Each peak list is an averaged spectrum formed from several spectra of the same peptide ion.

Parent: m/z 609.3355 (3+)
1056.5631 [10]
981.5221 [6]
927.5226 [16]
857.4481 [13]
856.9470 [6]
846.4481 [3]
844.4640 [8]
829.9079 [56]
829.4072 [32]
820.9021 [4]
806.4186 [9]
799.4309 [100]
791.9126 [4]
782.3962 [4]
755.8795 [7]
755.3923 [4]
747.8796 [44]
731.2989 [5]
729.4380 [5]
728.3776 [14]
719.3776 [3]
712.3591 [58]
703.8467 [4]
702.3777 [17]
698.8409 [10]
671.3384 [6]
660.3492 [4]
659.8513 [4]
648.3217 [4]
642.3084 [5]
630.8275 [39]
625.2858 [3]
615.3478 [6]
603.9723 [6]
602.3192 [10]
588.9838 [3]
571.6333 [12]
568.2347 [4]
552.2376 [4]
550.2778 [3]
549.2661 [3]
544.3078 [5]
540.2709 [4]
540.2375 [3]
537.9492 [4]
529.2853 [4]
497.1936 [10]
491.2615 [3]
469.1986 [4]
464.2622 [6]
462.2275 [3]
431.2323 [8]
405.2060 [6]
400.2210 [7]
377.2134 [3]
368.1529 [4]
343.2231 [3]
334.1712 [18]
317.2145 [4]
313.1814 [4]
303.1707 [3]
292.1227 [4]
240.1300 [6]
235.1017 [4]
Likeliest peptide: LTGVHSLHHDLGELLGK
Estimated probability: 0.90
Modified residues: none; Molecular formula: C81H132N24O24; Calculated mass: 1824.9846 Da; Intensity explained: 15%; Residues the ladder does not order: G3-V4, S6-H8, L11-E13, L15-K17
Fragment assignments:
317.2145 y3
491.2615 y9^2
537.9492 y15^3
540.2709 b10-H2O^2
549.2661 b10^2
571.6333 y16^3
659.8513 y12^2
660.3492 y12^2 iso1
698.8409 b13^2
719.3776 y13-H2O^2
728.3776 y13^2
729.4380 y7
755.3923 b14^2
806.4186 y15^2
844.4640 y8
856.9470 y16^2
981.5221 y9

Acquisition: The sample was taken from Zea mays. Dissociation method: CID.